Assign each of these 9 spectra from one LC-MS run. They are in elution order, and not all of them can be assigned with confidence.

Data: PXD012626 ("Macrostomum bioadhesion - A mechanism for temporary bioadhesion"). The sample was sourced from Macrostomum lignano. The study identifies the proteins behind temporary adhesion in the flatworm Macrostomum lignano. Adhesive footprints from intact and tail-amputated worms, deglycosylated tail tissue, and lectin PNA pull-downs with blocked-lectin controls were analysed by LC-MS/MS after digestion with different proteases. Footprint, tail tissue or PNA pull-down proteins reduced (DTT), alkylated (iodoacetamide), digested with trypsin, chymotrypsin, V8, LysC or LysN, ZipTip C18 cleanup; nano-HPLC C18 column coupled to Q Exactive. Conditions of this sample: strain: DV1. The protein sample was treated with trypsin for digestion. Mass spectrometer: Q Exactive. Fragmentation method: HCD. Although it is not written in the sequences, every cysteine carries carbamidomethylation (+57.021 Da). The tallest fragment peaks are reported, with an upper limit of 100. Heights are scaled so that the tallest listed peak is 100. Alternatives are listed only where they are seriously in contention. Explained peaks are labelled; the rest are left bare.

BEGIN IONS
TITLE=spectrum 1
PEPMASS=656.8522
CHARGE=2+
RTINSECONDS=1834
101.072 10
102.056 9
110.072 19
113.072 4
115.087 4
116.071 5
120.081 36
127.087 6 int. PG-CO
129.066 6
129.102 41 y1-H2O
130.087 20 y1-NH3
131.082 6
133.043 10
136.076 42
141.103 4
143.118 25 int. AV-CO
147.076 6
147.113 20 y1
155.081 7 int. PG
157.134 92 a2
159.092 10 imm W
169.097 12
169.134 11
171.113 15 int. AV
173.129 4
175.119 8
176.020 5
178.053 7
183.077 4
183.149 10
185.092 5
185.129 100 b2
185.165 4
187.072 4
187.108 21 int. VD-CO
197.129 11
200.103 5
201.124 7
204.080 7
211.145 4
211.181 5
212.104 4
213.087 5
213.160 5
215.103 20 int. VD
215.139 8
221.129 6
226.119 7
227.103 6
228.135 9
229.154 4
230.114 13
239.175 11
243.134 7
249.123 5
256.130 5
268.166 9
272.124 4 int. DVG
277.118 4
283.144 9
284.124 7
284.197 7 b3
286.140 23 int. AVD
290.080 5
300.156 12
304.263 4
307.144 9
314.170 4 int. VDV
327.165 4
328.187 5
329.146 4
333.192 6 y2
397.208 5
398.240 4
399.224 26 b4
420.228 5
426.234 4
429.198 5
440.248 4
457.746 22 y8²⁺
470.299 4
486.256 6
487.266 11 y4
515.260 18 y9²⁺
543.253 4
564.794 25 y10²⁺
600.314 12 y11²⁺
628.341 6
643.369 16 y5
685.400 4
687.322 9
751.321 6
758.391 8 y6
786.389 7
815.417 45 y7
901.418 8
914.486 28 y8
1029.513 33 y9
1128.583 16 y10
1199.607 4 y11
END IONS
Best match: LAVDVGDRPGWK - 99%
Formula: C59H93N17O17

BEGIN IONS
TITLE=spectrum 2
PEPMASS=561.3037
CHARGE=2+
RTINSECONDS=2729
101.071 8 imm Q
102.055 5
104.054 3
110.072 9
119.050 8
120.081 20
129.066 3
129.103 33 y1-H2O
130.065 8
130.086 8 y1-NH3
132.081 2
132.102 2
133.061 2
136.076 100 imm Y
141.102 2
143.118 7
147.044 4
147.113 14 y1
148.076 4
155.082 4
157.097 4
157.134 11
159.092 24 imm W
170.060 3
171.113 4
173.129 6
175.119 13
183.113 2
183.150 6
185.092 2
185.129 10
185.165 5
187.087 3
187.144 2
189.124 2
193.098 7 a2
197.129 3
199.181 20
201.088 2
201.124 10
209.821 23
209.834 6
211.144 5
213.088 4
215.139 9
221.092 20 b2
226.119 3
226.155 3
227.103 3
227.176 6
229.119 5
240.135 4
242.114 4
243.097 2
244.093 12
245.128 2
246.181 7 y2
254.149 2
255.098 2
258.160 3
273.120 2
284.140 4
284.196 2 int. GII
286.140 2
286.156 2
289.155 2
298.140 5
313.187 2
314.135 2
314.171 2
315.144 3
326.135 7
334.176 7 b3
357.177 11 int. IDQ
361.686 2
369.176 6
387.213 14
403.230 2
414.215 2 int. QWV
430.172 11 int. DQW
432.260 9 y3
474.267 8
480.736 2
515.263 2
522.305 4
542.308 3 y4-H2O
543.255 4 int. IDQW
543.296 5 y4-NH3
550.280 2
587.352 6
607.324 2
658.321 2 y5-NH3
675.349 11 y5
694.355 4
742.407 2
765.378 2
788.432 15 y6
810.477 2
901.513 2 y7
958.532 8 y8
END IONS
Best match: YGIIDQWVK - 99%
Formula: C54H80N12O14

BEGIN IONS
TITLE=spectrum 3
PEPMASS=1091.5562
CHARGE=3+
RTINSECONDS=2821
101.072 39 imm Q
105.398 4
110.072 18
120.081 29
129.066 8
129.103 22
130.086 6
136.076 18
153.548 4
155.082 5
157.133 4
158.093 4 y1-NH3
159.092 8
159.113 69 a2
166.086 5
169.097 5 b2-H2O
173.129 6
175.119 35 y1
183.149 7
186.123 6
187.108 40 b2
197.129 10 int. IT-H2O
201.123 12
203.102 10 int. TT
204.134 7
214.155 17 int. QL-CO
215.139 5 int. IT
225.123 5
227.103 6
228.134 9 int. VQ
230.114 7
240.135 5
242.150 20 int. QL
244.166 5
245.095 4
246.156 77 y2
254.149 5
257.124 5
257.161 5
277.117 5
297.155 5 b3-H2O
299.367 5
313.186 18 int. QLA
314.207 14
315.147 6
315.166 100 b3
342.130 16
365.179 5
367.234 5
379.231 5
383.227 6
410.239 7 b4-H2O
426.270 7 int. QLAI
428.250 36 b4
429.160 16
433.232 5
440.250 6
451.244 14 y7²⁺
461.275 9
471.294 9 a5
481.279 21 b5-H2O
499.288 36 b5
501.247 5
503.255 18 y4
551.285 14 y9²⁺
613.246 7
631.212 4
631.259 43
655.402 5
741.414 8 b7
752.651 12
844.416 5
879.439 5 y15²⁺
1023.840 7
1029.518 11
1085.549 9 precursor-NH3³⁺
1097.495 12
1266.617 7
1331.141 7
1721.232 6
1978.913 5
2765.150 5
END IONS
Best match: SVQLAIEITTNSQEATARQEAERLEQEAR selected as M+1 - 50%; alternatively SVQLAIEITTN(+0.98)SQEATARQEAERLEQEAR - 20%; alternatively SVQLAIEITTNSQEATARQ(+0.98)EAERLEQEAR - 10%; alternatively SVQLAIEITTNSQ(+0.98)EATARQEAERLEQEAR - 10%
The extra dalton could be deamidation or an isotope peak.

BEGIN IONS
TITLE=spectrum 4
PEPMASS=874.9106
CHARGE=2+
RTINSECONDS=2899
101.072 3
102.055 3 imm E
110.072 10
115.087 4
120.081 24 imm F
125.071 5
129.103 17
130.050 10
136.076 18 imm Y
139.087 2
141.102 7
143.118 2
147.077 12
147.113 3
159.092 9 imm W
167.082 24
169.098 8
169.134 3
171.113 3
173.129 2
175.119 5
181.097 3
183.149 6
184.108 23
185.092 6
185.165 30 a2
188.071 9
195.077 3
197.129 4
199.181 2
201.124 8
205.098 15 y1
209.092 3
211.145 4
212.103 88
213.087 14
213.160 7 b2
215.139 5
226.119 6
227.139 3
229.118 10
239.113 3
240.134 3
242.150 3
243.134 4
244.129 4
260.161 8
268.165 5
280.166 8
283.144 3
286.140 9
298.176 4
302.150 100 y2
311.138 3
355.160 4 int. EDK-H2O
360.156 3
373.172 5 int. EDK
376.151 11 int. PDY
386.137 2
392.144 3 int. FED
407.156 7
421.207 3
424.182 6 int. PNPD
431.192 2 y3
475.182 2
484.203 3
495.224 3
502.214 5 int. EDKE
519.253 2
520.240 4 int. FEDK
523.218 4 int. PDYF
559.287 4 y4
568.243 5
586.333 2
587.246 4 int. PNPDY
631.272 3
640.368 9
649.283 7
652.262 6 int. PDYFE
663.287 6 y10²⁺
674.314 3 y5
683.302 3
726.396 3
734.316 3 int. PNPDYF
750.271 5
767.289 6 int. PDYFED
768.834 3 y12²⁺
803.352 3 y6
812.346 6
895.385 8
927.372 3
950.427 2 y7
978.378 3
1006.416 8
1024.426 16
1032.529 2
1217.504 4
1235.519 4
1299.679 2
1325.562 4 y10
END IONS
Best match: VIPNPDYFEDKEPW - 99%
Formula: C83H113N17O25

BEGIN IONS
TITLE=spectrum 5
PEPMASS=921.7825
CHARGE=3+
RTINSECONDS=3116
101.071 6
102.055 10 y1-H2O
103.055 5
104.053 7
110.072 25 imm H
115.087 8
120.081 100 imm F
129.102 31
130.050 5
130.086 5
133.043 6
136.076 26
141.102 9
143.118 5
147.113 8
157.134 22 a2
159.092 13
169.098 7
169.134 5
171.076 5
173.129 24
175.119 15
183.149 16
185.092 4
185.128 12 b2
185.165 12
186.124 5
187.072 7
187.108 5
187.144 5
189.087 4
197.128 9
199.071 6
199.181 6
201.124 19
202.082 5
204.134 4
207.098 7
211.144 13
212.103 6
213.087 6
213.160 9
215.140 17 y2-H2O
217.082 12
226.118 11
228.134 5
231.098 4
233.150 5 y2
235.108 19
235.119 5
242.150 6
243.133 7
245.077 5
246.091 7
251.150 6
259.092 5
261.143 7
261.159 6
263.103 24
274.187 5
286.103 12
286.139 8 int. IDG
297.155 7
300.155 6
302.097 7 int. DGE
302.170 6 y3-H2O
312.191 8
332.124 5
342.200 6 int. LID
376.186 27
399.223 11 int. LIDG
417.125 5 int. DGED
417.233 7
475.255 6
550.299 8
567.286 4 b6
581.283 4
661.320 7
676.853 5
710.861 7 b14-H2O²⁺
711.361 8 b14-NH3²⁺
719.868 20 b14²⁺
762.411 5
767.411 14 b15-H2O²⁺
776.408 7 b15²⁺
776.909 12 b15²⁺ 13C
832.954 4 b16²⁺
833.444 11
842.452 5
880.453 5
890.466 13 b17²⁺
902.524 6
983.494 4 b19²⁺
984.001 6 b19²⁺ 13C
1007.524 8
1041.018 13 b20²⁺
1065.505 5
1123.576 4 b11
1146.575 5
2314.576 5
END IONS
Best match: ALSSAHTARVEVESLIDGEDFSESLT - 90%
Formula: C117H187N31O46

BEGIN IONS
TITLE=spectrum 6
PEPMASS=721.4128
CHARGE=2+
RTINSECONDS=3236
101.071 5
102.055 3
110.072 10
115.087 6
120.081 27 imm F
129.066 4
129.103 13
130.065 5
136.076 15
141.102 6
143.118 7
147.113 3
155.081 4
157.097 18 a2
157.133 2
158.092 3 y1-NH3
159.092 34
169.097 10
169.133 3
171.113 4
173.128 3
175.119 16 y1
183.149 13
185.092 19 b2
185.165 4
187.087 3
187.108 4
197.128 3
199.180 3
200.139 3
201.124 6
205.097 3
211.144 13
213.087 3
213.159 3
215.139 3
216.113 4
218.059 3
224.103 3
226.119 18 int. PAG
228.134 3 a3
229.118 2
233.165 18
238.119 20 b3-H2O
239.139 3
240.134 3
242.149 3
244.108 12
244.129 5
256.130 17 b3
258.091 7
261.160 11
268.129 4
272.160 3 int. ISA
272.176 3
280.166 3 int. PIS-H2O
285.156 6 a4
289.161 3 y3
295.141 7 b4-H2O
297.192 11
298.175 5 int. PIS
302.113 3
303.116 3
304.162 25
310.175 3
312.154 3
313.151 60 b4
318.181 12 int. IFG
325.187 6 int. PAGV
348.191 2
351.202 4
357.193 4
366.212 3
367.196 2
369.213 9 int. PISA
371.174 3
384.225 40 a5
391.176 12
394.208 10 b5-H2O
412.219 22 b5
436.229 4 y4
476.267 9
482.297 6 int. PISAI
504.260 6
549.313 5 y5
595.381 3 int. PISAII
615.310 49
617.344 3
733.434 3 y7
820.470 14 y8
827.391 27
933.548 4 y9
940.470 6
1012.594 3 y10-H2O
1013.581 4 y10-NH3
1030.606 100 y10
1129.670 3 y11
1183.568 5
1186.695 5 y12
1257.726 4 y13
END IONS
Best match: SPAGVPISAIIFGGR - 99%
Formula: C66H108N18O18

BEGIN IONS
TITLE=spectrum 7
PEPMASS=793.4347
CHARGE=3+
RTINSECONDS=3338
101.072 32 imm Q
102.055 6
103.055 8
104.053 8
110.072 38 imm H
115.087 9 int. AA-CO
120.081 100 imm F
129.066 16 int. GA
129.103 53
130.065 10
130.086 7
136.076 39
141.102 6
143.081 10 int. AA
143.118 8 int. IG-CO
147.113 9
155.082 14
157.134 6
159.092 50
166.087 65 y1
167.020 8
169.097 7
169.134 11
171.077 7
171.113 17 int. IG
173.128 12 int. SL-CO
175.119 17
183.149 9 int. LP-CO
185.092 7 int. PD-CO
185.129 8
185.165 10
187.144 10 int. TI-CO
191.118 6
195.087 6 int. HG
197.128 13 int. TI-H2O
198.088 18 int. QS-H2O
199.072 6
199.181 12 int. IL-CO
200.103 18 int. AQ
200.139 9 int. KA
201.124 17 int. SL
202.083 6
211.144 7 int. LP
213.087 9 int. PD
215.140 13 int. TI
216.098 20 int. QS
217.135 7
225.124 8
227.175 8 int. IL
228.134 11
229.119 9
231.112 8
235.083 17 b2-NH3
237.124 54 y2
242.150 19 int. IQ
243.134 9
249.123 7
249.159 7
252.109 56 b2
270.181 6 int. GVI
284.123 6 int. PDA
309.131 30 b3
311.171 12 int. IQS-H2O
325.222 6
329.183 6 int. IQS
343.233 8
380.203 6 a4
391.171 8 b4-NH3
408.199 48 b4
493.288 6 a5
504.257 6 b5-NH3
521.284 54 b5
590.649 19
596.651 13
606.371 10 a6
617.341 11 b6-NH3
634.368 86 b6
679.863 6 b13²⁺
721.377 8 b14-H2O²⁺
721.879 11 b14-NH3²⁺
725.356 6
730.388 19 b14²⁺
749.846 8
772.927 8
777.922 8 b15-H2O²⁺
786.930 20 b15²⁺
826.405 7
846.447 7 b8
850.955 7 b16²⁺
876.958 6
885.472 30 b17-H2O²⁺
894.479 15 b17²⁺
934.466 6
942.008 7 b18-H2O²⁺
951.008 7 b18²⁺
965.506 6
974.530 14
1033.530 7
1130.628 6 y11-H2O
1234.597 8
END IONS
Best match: NHGVILPDANKAQTIQSLIGAAF - 99%
Formula: C106H172N30O32

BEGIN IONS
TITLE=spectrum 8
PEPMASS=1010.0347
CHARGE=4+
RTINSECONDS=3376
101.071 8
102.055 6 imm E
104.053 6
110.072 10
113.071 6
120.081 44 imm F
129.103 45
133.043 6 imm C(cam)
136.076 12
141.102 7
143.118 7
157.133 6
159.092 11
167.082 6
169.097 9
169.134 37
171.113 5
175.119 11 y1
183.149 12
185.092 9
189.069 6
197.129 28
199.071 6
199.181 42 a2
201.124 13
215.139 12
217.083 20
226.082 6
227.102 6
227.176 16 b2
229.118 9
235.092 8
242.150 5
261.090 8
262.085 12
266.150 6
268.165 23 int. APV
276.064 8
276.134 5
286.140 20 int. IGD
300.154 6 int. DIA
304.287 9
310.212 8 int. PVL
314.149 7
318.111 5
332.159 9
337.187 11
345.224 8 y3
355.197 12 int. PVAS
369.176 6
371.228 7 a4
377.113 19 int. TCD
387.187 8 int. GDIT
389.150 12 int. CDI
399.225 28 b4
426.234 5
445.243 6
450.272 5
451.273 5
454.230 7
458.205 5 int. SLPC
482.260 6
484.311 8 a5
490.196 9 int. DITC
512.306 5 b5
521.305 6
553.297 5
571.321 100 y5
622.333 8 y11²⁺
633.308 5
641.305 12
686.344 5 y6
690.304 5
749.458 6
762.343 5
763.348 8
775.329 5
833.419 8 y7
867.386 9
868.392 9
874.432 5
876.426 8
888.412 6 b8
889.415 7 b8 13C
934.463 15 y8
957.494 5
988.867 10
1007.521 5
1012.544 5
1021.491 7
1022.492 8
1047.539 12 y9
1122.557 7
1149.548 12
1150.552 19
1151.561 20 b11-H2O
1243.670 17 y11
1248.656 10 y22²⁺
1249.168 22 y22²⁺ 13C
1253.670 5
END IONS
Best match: LIGDITCDIAPVASLPCTVRPTVVKDPVLTFDPELGR selected as M+2 - 90%
Formula: C179H296N46O55S2

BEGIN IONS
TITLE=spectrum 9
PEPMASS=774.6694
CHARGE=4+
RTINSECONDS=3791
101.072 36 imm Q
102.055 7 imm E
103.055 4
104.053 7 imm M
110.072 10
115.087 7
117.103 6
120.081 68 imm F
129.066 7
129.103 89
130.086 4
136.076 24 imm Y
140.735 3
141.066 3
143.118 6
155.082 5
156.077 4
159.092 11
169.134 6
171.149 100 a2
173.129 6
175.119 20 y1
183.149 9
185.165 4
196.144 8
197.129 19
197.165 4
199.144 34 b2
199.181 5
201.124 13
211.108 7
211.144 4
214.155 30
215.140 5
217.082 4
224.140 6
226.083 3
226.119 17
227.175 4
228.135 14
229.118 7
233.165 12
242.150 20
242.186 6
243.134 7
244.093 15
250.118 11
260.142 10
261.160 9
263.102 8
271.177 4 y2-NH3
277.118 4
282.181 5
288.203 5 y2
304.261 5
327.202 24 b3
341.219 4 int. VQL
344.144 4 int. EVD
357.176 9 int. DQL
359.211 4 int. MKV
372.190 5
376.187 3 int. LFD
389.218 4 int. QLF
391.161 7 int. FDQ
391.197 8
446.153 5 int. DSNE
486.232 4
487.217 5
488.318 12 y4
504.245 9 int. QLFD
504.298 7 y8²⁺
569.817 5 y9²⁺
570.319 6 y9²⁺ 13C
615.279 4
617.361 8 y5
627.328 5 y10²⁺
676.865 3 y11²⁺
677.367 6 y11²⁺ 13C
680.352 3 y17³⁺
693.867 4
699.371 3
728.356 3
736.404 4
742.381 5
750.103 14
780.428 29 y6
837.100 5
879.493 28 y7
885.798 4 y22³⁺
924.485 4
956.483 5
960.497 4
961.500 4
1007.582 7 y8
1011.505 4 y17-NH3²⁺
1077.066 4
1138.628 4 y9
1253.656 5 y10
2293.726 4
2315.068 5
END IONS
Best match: VVQLFDQLLKIDSNEVDMKVYESILR selected as M+1 - 85%; alternatively VVQLFDQLLKIDSN(+0.98)EVDMKVYESILR - 10%
The extra dalton could be deamidation or an isotope peak.
Formula: C139H228N34O43S